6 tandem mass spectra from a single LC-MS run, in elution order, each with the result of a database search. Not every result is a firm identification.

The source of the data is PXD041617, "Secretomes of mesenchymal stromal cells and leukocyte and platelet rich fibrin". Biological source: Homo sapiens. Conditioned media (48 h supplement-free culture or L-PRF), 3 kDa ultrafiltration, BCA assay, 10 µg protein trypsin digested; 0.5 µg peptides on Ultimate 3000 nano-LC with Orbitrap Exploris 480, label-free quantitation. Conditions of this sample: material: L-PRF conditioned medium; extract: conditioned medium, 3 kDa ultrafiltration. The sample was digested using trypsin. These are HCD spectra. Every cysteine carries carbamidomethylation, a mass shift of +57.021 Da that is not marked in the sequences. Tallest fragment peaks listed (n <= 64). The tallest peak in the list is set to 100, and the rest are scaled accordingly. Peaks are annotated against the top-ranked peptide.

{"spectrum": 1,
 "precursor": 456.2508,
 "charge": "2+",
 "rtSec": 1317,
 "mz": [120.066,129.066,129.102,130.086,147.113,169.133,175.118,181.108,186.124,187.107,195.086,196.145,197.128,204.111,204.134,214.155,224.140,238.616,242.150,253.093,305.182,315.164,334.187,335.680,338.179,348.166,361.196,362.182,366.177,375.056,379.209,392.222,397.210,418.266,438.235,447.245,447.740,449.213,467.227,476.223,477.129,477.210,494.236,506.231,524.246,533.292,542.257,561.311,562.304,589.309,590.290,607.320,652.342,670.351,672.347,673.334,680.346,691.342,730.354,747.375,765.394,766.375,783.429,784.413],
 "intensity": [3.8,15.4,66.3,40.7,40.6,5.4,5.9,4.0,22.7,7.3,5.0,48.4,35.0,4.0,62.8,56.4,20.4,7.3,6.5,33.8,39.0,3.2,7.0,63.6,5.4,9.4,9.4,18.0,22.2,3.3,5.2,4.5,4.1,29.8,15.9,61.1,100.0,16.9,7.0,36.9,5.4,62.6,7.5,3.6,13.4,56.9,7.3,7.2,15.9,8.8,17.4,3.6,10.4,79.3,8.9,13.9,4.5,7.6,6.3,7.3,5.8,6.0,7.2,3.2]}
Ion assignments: 147.113 (y1 +K), 204.134 (y2 +G), 305.182 (y3 +T), 418.266 (y4 +I), 533.292 (y5 +D), 670.351 (y6 +H), 335.680 (y6^2), 783.429 (y7 +I), 392.222 (y7^2), 242.150 (b2 +QI), 379.209 (b3 +H), 494.236 (b4 +D), 607.320 (b5 +I), 765.394 (b7 +TG), 129.102 (y1-18), 130.086 (y1-17), 186.124 (y2-18), 187.107 (y2-17), 652.342 (y6-18), 224.140 (b2-18), 361.196 (b3-18), 362.182 (b3-17), 476.223 (b4-18), 477.210 (b4-17), 238.616 (b4-18^2), 589.309 (b5-18), 590.290 (b5-17), 691.342 (b6-17), 747.375 (b7-18), 214.155 (a2), 447.245 (prec-18^2), 447.740 (prec-17^2), 253.093 (internal HD), 366.177 (internal IHD), 467.227 (internal HDIT)
Possible peptides: {"QIHDITGK": "very strong, 99%"}

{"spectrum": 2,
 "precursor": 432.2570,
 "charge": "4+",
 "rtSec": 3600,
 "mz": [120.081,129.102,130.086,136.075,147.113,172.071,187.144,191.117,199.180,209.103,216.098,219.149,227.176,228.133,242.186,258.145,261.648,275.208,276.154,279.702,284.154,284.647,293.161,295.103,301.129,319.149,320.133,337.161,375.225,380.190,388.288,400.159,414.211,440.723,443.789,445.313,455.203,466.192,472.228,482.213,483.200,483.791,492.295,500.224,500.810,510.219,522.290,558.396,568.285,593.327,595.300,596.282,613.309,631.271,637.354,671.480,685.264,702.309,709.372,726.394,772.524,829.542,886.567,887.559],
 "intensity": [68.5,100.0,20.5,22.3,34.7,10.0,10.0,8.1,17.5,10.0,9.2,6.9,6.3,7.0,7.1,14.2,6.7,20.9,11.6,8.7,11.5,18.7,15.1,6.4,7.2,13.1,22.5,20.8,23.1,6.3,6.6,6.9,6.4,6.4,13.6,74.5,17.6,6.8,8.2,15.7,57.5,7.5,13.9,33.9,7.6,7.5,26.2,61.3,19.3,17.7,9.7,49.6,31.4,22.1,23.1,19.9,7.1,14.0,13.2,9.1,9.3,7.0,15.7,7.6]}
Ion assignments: 147.113 (y1 +K), 275.208 (y2 +K), 388.288 (y3 +L), 445.313 (y4 +G), 558.396 (y5 +L), 279.702 (y5^2), 671.480 (y6 +L), 772.524 (y7 +T), 829.542 (y8 +G), 886.567 (y9 +G), 443.789 (y9^2), 500.810 (y10^2 +N), 337.161 (b3 +QAH), 500.224 (b4 +Y), 613.309 (b5 +I), 726.394 (b6 +L), 129.102 (y1-18), 130.086 (y1-17), 492.295 (y10-17^2), 319.149 (b3-18), 320.133 (b3-17), 482.213 (b4-18), 483.200 (b4-17), 595.300 (b5-18), 596.282 (b5-17), 709.372 (b6-17), 440.723 (b8-17^2), 472.228 (a4), 172.071 (internal NG), 199.180 (internal IL-28), 209.103 (internal AH), 216.098 (internal GGT), 227.176 (internal IL), 228.133 (internal LN), 242.186 (internal LK), 301.129 (internal HY), 414.211 (internal HYI), 136.075 (immonium Y)
Possible peptides: {"QAHYILNGGTLLGLKK": "very strong, 99%"}

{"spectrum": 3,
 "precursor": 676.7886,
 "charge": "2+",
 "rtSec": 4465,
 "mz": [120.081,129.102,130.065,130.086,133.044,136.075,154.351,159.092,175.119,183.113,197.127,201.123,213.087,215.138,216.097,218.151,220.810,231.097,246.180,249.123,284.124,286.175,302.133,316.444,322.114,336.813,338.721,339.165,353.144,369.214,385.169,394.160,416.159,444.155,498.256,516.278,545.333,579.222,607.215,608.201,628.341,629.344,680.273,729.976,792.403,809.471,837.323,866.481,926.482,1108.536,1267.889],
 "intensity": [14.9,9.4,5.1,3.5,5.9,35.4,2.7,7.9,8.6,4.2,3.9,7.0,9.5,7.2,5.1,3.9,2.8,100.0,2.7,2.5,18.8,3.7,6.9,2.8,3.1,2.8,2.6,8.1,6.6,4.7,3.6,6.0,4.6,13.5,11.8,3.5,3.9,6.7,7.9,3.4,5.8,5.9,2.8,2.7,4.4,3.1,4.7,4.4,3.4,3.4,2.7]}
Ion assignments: 394.160 (y3 +YPD), 837.323 (y7), 231.097 (b2 +ET), 302.133 (b3 +A), 607.215 (y5-18), 213.087 (b2-18), 284.124 (b3-18), 498.256 (b5-18), 197.127 (internal LT-18), 215.138 (internal LT), 286.175 (internal TAL), 385.169 (internal TPDA), 444.155 (internal PDAC), 133.044 (immonium C(cam)), 136.075 (immonium Y)
Possible peptides: {"ETALTPDACYPD": "moderate, 65%"}

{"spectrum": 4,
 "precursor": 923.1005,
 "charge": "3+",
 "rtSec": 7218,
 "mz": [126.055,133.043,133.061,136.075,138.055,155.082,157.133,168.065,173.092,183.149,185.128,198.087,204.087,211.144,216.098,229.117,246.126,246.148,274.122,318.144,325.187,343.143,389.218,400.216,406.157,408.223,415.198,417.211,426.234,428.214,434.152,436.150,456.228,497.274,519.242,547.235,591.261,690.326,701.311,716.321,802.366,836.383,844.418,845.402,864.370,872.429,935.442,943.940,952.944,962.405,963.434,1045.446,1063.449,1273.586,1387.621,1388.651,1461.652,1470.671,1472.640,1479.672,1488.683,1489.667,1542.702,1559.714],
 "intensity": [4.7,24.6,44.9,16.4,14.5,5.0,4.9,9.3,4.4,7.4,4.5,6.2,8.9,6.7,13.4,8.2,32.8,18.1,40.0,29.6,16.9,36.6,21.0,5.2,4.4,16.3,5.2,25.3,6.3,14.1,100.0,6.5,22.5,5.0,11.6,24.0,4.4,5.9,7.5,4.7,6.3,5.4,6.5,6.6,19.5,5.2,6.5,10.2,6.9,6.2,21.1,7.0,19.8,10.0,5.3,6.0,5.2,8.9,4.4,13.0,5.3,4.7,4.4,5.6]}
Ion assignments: 133.061 (y1 +N), 246.148 (y2 +L), 274.122 (b2 +CL), 434.152 (b3 +C), 547.235 (b4 +L), 701.311 (b6 +PG), 864.370 (b7 +Y), 963.434 (b8 +V), 229.117 (y2-17), 400.216 (y4-18), 802.366 (y14-17^2), 845.402 (y15-18^2), 943.940 (y17-17^2), 1470.671 (b13-17), 133.043 (a1), 246.126 (a2), 406.157 (a3), 519.242 (a4), 836.383 (a7), 935.442 (a8), 155.082 (internal PG), 157.133 (internal AL-28), 173.092 (internal TA), 183.149 (internal LP-28), 185.128 (internal AL), 198.087 (internal NT-18), 211.144 (internal LP), 216.098 (internal NT), 318.144 (internal PGY), 325.187 (internal PLN), 417.211 (internal PGYV), 426.234 (internal TPLN), 428.214 (internal PSDK), 497.274 (internal PLNTA), 136.075 (immonium Y)
Possible peptides: {"CLCLPGYVPSDKPNYCTPLNTALN": "strong, 90%"}

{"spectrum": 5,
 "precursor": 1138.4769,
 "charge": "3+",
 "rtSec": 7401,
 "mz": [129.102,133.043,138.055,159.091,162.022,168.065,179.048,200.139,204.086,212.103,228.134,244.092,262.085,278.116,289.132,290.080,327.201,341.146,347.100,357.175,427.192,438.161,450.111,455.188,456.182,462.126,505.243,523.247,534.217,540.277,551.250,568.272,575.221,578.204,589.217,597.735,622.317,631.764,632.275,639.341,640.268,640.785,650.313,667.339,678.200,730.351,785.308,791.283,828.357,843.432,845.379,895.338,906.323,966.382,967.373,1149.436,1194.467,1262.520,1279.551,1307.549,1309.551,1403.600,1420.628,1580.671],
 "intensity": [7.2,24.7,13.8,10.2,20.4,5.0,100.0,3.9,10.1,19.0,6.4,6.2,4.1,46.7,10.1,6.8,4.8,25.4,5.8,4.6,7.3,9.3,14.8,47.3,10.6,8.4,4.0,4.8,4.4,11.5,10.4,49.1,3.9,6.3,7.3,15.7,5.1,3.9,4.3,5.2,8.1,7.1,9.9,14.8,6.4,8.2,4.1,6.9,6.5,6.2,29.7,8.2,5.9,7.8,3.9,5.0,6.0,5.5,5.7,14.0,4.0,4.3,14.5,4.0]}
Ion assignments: 179.048 (y1 +C), 278.116 (y2 +V), 505.243 (y4 +NL), 845.379 (y7 +PNE), 290.080 (b2 +CE), 450.111 (b3 +C), 578.204 (b4 +K), 895.338 (b7 +PGY), 966.382 (b8 +A), 1194.467 (b11 +GNG), 597.735 (b11^2), 1307.549 (b12 +I), 1420.628 (b13 +I), 1580.671 (b14 +C), 828.357 (y7-17), 589.217 (b11-17^2), 1403.600 (b13-17), 133.043 (a1), 262.085 (a2), 1279.551 (a12), 200.139 (internal NL-28), 212.103 (internal PN), 228.134 (internal NL), 244.092 (internal NE), 289.132 (internal CK), 327.201 (internal NLV), 341.146 (internal PNE), 347.100 (internal CGE), 357.175 (internal ENL), 455.188 (internal PNEN), 462.126 (internal CGED), 568.272 (internal PNENL), 667.339 (internal PNENLV), 159.091 (immonium W)
Possible peptides: {"CECKPGYAGNGIICGEDTDLDGWPNENLVC": "strong, 90%"}

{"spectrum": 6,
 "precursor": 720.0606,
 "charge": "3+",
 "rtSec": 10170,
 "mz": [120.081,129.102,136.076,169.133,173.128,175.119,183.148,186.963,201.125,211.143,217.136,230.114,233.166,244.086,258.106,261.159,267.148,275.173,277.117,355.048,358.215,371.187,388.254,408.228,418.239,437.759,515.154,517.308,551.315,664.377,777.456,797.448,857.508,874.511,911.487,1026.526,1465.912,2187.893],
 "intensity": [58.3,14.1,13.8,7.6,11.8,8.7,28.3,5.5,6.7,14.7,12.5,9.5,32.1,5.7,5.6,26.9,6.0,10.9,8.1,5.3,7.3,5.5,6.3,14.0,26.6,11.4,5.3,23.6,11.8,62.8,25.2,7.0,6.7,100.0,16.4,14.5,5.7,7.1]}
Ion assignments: 175.119 (y1 +R), 418.239 (y4 +GSV), 517.308 (y5 +V), 664.377 (y6 +F), 777.456 (y7 +L), 874.511 (y8 +P), 437.759 (y8^2), 261.159 (b2 +LF), 408.228 (b3 +F), 233.166 (a2), 183.148 (internal LP-28), 211.143 (internal LP), 277.117 (internal FE), 120.081 (immonium F)
Possible peptides: {"LFFIFEDTTGLPLFVGSVR": "strong, 90%"}